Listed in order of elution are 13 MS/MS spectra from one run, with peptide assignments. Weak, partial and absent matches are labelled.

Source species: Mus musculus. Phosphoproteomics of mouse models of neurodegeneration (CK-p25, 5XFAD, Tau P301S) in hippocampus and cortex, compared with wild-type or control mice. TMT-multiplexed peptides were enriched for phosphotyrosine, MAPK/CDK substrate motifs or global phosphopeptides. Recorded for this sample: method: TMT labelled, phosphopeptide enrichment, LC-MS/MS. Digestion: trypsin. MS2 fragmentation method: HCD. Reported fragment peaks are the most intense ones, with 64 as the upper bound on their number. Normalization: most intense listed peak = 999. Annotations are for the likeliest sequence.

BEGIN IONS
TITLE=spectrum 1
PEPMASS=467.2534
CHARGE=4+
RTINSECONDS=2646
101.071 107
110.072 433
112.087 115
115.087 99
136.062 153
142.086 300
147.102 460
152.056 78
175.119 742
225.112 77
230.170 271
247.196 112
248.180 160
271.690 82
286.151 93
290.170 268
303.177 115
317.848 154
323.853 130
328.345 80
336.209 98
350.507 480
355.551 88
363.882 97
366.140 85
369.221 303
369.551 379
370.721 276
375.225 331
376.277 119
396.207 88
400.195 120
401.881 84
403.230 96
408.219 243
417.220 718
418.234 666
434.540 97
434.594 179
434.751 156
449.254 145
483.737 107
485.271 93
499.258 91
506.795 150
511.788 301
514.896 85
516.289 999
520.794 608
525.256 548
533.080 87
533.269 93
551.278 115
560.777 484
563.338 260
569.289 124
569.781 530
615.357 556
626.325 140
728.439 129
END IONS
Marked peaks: y1 +R 175.12, y2 +Q 303.18, y3 +N 417.22, y4 +V 516.29, y5 +V 615.36, y6 +L 728.44, b2^2+ +[+229.1629]-RR 271.69, b3^2+ +E 336.21, b5^2+ +S[+79.9663]Q 483.74, b7^2+ +TA 569.78, b8^2+ +L 626.33, y2-17 286.15, y3-17 400.20, y4-17 499.26, b4-98^2+ 370.72, b5-98^2+ 434.75, b6-98^2+ 485.27, b6-18^2+ 525.26, b7-98^2+ 520.79, b7-18^2+ 560.78, Q immonium 101.07, R-17 immonium 112.09, intact tag 230.17
Suggested sequence: [+229.1629]-RRES[+79.9663]QTALVVNQR - very strong, 99%
Precursor mass error: +0.5 ppm
Observed mass: 1864.984 Da

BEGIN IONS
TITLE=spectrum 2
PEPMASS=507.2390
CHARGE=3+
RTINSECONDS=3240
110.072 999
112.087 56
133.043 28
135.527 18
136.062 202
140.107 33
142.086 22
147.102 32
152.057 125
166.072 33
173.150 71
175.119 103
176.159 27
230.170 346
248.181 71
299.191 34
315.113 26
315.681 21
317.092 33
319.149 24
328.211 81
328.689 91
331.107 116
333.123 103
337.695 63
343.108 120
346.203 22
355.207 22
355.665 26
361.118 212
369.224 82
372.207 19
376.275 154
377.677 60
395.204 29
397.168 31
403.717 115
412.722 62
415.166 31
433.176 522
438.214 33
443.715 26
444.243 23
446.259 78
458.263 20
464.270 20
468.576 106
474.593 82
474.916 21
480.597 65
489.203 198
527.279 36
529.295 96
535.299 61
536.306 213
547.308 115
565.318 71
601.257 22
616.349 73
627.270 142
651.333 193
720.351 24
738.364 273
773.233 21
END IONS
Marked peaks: y1 +K[+229.1629] 376.28, y2 +C[+57.0215] 536.31, y3 +D 651.33, y4 +S 738.36, y5^2+ +H 438.21, b1 +[+229.1629]-S[+79.9663] 397.17, y4-18 720.35, b2-98 446.26, b3-98 547.31, b3-18 627.27, b6-98^2+ 443.72, H immonium 110.07, C(cam) immonium 133.04, intact tag 230.17
Suggested sequence: [+229.1629]-S[+79.9663]FTHSDC[+57.0215]K[+229.1629] - strong, 95%
Precursor mass error: +0.5 ppm
Observed mass: 1518.695 Da

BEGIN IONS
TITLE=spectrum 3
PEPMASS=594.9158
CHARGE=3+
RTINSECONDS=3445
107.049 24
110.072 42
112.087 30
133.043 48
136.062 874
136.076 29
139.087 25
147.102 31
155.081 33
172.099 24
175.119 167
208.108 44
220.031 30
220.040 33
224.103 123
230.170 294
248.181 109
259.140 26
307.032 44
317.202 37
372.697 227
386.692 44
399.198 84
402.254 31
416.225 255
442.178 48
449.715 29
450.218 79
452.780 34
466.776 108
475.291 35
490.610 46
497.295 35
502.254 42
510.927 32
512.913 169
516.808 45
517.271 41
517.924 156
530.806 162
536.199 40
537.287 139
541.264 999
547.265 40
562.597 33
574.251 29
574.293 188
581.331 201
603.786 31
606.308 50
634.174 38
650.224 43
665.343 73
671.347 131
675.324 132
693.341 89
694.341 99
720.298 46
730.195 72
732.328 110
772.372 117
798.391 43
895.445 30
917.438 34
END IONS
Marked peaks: y1 +R 175.12, y4 +PGS 416.23, y5 +T 517.27, y5^2+ 259.14, y6 +G 574.29, y7 +P 671.35, b1 +[+229.1629]-S 317.20, b3 +GY 537.29, y4-17 399.20, b4-18 606.31, b5-98 693.34, R-17 immonium 112.09, Y immonium 136.08, intact tag 230.17
Suggested sequence: [+229.1629]-SGYSS[+79.9663]PGS[+79.9663]PGTPGSR - moderate, 65%; alternatively [+229.1629]-SGYS[+79.9663]SPGS[+79.9663]PGTPGSR - very weak, 30%
Observed mass: 1781.726 Da

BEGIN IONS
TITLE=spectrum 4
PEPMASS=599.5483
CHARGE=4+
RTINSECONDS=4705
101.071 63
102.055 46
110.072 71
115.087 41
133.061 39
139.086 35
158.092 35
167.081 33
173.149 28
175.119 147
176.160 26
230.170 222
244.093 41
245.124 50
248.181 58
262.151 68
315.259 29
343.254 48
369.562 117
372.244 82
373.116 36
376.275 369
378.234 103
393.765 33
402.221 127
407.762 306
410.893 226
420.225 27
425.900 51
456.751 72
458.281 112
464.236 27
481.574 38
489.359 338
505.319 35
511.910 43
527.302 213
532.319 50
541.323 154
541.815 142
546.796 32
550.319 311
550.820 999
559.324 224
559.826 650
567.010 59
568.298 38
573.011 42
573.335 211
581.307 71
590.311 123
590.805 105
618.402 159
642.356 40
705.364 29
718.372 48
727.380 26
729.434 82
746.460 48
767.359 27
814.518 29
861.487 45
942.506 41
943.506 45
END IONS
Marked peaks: y1 +K[+229.1629] 376.28, y2 +L 489.36, y3 +E 618.40, y4 +Q 746.46, y5 +D 861.49, b4^2+ 456.75, y4-17 729.43, b3-98^2+ 372.24, b4-98 814.52, b4-98^2+ 407.76, b6-18^2+ 546.80, b7-98^2+ 590.31, int(PC[+57.0215]D) 373.12, Q immonium 101.07, E immonium 102.06, intact tag 230.17
Suggested sequence: [+229.1629]-SK[+229.1629]S[+79.9663]APTS[+79.9663]PC[+57.0215]DQELK[+229.1629] - very weak, 30%; alternatively [+229.1629]-S[+79.9663]K[+229.1629]SAPTS[+79.9663]PC[+57.0215]DQELK[+229.1629] - very weak, 30%; alternatively [+229.1629]-SK[+229.1629]S[+79.9663]APT[+79.9663]SPC[+57.0215]DQELK[+229.1629] - very weak, 15%; alternatively [+229.1629]-S[+79.9663]K[+229.1629]SAPT[+79.9663]SPC[+57.0215]DQELK[+229.1629] - very weak, 15%
Observed mass: 2394.164 Da

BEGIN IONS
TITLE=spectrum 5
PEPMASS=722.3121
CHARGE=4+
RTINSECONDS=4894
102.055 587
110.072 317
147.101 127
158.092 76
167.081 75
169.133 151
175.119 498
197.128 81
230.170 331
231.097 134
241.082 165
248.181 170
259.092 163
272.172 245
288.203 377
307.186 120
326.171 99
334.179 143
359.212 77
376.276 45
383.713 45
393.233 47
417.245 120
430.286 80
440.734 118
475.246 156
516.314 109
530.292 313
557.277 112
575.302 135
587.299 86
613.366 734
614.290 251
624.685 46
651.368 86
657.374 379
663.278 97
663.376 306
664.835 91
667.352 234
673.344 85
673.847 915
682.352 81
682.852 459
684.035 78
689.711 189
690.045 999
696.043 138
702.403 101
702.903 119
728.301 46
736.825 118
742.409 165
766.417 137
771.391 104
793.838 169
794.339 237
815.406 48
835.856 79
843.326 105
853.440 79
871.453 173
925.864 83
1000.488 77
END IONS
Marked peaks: y1 +R 175.12, y2 +I 288.20, y3 +E 417.25, y4 +V 516.31, y5 +P 613.37, y5^2+ 307.19, y6 +E 742.41, y7 +E 871.45, y8 +E 1000.49, b1 +[+229.1629]-Y 393.23, b2 +H 530.29, b3 +H 667.35, b3^2+ 334.18, b4 +V 766.42, b4^2+ 383.71, b5^2+ +N 440.73, b8^2+ +S[+79.9663]YD 663.28, y1-17 158.09, y7-18 853.44, b6-98^2+ 475.25, b8-98^2+ 614.29, b11-98^2+ 793.84, int(EPV) 326.17, E immonium 102.06, H immonium 110.07, intact tag 230.17, b11-98^2+ iso1 794.34
Suggested sequence: [+229.1629]-YHHVNS[+79.9663]YDEDDTTEEEPVEIR - very strong, 99%
Precursor mass error: -1.3 ppm
Observed mass: 2885.219 Da

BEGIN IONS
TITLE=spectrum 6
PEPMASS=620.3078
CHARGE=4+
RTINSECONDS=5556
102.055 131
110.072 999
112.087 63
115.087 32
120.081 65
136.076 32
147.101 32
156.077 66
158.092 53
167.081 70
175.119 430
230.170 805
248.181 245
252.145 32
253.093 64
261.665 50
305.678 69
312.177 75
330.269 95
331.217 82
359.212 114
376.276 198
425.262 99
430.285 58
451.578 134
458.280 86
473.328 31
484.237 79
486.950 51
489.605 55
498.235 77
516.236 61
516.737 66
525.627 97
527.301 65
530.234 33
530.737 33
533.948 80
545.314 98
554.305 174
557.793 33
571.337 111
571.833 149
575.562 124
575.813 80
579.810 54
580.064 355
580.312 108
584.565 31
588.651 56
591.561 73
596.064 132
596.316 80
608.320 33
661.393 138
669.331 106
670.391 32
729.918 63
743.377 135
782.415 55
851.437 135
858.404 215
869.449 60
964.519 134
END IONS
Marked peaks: y1 +R 175.12, y2 +H 312.18, y3 +L 425.26, y4 +E 554.31, y5 +D 669.33, y6 +L 782.42, b1 +[+229.1629]-E 359.21, b2 +V 458.28, b3 +S 545.31, b7^2+ 530.23, y1-17 158.09, y7-98 851.44, y8-98 964.52, y9-98^2+ 661.39, y10-98^2+ 729.92, b3-18 527.30, b5-64 743.38, b6-64 858.40, a1 331.22, a2 430.29, E immonium 102.06, H immonium 110.07, R-17 immonium 112.09, intact tag 230.17, b7^2+ iso1 530.74
Suggested sequence: [+229.1629]-EVSM[+15.9949]DDHK[+229.1629]LS[+79.9663]LDELHR - very strong, 99%
Precursor mass error: -0.3 ppm
Observed mass: 2477.202 Da

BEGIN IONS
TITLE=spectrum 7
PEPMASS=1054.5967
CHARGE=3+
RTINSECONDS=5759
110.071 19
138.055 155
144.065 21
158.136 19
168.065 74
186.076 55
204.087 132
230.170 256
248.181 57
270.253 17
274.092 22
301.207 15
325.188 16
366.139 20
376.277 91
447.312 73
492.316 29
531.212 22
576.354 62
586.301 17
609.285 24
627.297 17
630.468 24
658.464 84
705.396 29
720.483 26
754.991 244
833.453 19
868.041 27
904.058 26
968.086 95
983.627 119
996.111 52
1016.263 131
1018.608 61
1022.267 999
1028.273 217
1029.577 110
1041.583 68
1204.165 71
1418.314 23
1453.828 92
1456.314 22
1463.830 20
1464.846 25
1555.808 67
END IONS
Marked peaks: y1 +K[+229.1629] 376.28, y2 +A 447.31, y3 +E 576.35, y4 +E 705.40, y5 +Q 833.45, y7 +PV 1029.58, y12 1555.81, b1 +[+229.1629]-A 301.21, b2 +K[+229.1629] 658.46, b5 +PLD 983.63, b5^2+ 492.32, b7^2+ +VK[+229.1629] 720.48, b8-98^2+ 754.99, b10-98^2+ 868.04, a2 630.47, int(PVQ) 325.19, intact tag 230.17
Suggested sequence: [+229.1629]-AK[+229.1629]PLDVK[+229.1629]S[+79.9663]PEAQTPVQEEAK[+229.1629] - very strong, 99%
Precursor mass error: +4.0 ppm
Observed mass: 3160.768 Da

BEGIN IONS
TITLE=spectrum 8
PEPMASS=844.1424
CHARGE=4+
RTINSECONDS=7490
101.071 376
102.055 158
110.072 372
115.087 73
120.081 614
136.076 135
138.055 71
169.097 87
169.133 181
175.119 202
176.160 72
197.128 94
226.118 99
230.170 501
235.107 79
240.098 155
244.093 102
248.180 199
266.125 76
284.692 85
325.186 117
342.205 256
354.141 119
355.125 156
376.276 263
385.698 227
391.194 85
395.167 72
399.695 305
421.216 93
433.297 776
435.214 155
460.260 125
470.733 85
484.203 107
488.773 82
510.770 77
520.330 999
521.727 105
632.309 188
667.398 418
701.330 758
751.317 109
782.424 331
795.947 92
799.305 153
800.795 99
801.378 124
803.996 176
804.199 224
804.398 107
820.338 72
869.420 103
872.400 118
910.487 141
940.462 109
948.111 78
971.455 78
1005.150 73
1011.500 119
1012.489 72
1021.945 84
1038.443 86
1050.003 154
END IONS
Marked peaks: y1 +K[+229.1629] 376.28, y2 +G 433.30, y3 +S 520.33, y4 +F 667.40, y5 +D 782.42, y6 +Q 910.49, b2 +[+229.1629]-TE 460.26, b4 +GD 632.31, b5 +S[+79.9663] 799.31, b8 +PAA 1038.44, y7-18^2+ 510.77, b5-98 701.33, b7-98 869.42, b8-98 940.46, b9-98 1011.50, int(PA) 169.10, int(PV-28) 169.13, int(PV) 197.13, int(PQ) 226.12, int(FS) 235.11, int(QD) 244.09, int(HQ) 266.13, int(PVQ) 325.19, int(HQE) 395.17, int(PQMHQE) 751.32, Q immonium 101.07, E immonium 102.06, H immonium 110.07, F immonium 120.08, intact tag 230.17
Suggested sequence: [+229.1629]-TEGDS[+79.9663]PAAALS[+79.9663]PQMHQEPVQQDFSGK[+229.1629] - strong, 90%
Precursor mass error: +7.8 ppm
Observed mass: 3372.540 Da

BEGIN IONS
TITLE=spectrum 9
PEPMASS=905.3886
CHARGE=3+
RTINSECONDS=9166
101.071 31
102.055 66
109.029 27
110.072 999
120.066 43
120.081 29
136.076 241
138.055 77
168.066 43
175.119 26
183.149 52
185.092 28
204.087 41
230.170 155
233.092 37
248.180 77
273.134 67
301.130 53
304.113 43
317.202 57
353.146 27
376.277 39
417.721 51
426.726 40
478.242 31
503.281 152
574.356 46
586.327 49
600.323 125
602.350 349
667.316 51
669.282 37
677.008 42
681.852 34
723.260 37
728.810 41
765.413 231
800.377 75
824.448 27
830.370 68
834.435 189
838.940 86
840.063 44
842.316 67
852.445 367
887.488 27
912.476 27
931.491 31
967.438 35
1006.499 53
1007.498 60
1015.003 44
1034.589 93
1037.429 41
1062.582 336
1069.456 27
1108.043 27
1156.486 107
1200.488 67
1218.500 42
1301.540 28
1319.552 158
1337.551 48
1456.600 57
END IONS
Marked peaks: y1 +T 120.07, b1 +[+229.1629]-S 317.20, b2 +W 503.28, b3 +V 602.35, b4 +Y 765.41, b5 +S 852.45, b7 +PL 1062.58, b8^2+ +H 600.32, b9^2+ +Y 681.85, b12^2+ +SAR 838.94, y1-18 102.06, y3-98 304.11, b5-18 834.44, b6-18 931.49, b16-98^2+ 1015.00, b18-98^2+ 1108.04, a3 574.36, a5 824.45, a7 1034.59, int(SP) 185.09, int(HY-28) 273.13, int(HY) 301.13, int(YSAR) 478.24, H immonium 110.07, Y immonium 136.08, intact tag 230.17
Suggested sequence: [+229.1629]-SWVYSPLHYSARPAS[+79.9663]DGES[+79.9663]DT - strong, 85%; alternatively [+229.1629]-SWVYSPLHYS[+79.9663]ARPASDGES[+79.9663]DT - very weak, 10%
Precursor mass error: +5.1 ppm
Observed mass: 2713.144 Da

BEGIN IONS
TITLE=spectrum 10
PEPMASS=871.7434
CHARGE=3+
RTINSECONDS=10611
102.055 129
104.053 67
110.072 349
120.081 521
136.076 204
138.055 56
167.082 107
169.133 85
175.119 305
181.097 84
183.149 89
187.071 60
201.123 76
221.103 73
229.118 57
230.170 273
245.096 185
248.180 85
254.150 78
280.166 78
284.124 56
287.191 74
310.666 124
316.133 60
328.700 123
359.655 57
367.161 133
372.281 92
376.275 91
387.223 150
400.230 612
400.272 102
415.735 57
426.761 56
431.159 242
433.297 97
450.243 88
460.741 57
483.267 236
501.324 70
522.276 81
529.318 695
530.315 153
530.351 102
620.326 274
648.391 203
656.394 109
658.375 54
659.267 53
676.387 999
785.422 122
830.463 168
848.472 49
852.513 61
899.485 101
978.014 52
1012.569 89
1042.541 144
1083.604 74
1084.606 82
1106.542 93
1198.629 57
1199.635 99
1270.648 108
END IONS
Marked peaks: y1 +R 175.12, y3 +PQ 400.23, y5^2+ +HT[+79.9663] 359.66, b1 +[+229.1629]-G 287.19, b2 +I 400.27, b3 +E 529.32, b4 +F 676.39, b8 1106.54, y4-98 483.27, y5-98 620.33, y5-98^2+ 310.67, y7-98 830.46, y7-98^2+ 415.74, b4-18 658.38, b8-64 1042.54, b10-64 1270.65, a2 372.28, a3 501.32, a4 648.39, int(AD) 187.07, int(DL-28) 201.12, int(DL) 229.12, int(PM[+15.9949]) 245.10, int(PM[+15.9949]A) 316.13, int(PM[+15.9949]AD) 431.16, int(PM[+15.9949]ADLD) 659.27, E immonium 102.06, M immonium 104.05, H immonium 110.07, F immonium 120.08, intact tag 230.17
Suggested sequence: [+229.1629]-GIEFPM[+15.9949]ADLDALS[+79.9663]PIHT[+79.9663]PQR - very strong, 99%
Precursor mass error: +5.1 ppm
Observed mass: 2612.208 Da

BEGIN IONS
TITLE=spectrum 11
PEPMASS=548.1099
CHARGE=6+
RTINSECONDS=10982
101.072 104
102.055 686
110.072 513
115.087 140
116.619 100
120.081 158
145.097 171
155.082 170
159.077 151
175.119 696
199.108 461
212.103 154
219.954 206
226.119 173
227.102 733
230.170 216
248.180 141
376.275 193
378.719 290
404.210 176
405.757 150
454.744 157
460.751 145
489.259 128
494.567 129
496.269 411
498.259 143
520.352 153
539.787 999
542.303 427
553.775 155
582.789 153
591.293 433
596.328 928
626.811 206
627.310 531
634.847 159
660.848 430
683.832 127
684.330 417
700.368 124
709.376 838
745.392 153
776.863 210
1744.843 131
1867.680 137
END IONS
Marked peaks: y1 +R 175.12, y6^2+ 404.21, y7^2+ +L 460.75, y8^2+ +A 496.27, y9^2+ +S 539.79, y10^2+ +L 596.33, y11^2+ +E 660.85, y12^2+ +P 709.38, b5^2+ 454.74, b6^2+ +S 498.26, b8^2+ +EG 591.29, b9^2+ +A 626.81, b10^2+ +N 683.83, b12^2+ +EG 776.86, y12-18^2+ 700.37, b5-98^2+ 405.76, b6-18^2+ 489.26, b7-18^2+ 553.78, b8-98^2+ 542.30, b10-98^2+ 634.85, int(SA) 159.08, int(PE-28) 199.11, int(PE) 227.10, E immonium 102.06, F immonium 120.08, intact tag 230.17
Suggested sequence: [+229.1629]-RLS[+79.9663]LESEGANEGATAAPELSALEEAFRR - very strong, 98%
Precursor mass error: +2.2 ppm
Observed mass: 3282.616 Da

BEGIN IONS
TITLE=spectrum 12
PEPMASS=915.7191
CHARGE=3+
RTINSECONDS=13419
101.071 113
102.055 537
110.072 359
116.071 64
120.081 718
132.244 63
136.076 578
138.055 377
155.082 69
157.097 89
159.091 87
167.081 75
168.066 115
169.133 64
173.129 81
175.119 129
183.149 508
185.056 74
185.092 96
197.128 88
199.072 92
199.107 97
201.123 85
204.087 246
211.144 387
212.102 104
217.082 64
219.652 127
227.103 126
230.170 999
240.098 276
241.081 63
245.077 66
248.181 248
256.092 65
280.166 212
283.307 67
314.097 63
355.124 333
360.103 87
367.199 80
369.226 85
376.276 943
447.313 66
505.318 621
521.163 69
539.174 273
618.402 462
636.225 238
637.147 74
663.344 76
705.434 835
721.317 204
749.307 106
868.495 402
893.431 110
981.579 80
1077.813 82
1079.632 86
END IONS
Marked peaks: y1 +K[+229.1629] 376.28, y2 +E 505.32, y3 +L 618.40, y4 +S 705.43, y5 +Y 868.50, y6 +L 981.58, b3-98 240.10, b4-98 355.12, b6-98 637.15, int(SP-28) 157.10, int(SP-18) 167.08, int(SL-28) 173.13, int(PI-28) 183.15, int(SP) 185.09, int(ES-18) 199.07, int(SL) 201.12, int(PI) 211.14, int(ES) 217.08, int(ED) 245.08, int(EDD) 360.10, E immonium 102.06, F immonium 120.08, Y immonium 136.08, intact tag 230.17
Suggested sequence: [+42.0106]-AS[+79.9663]GDDS[+79.9663]PIFEDDESPLYSLEK[+229.1629] - moderate, 65%; alternatively [+42.0106]-AS[+79.9663]GDDSPIFEDDES[+79.9663]PLYSLEK[+229.1629] - very weak, 15%; alternatively [+42.0106]-ASGDDS[+79.9663]PIFEDDES[+79.9663]PLYSLEK[+229.1629] - very weak, 5%
Observed mass: 2744.135 Da

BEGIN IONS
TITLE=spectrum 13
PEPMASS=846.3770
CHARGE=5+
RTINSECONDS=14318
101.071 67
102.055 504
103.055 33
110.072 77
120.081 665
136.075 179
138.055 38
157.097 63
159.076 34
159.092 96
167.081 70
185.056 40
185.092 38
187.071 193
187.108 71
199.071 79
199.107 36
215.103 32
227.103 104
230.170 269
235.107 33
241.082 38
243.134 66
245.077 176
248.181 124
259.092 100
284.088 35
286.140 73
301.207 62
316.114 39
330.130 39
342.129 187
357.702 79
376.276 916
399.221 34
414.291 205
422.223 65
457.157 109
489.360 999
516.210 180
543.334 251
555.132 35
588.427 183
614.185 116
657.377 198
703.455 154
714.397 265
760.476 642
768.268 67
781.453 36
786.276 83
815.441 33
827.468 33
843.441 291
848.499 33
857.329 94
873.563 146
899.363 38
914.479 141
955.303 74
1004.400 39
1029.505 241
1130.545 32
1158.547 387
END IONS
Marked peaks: y1 +K[+229.1629] 376.28, y2 +L 489.36, y3 +V 588.43, y4 +D 703.46, y5 +G 760.48, y6 +L 873.56, b1 +[+229.1629]-A 301.21, b2 +L 414.29, b3 +E 543.33, b4 +N 657.38, b5 +G 714.40, b6 +E 843.44, b7 +A 914.48, b8 +D 1029.51, b9 +E 1158.55, a6 815.44, a9 1130.55, int(GE-28) 159.08, int(GE) 187.07, int(VS) 187.11, int(EP-28) 199.11, int(VD) 215.10, int(EP) 227.10, int(EE-18) 241.08, int(LE) 243.13, int(DE) 245.08, int(EE) 259.09, int(LGD) 286.14, int(EAD) 316.11, int(VDD) 330.13, int(DEP) 342.13, int(LLGD) 399.22, int(DPED) 457.16, E immonium 102.06, F immonium 120.08, intact tag 230.17
Suggested sequence: [+229.1629]-ALENGEADEPS[+79.9663]FS[+79.9663]DPEDFVDDVSEEELLGDVLK[+229.1629] - very weak, 35%; alternatively [+229.1629]-ALENGEADEPS[+79.9663]FSDPEDFVDDVS[+79.9663]EEELLGDVLK[+229.1629] - very weak, 30%; alternatively [+229.1629]-ALENGEADEPSFS[+79.9663]DPEDFVDDVS[+79.9663]EEELLGDVLK[+229.1629] - very weak, 25%
Observed mass: 4226.849 Da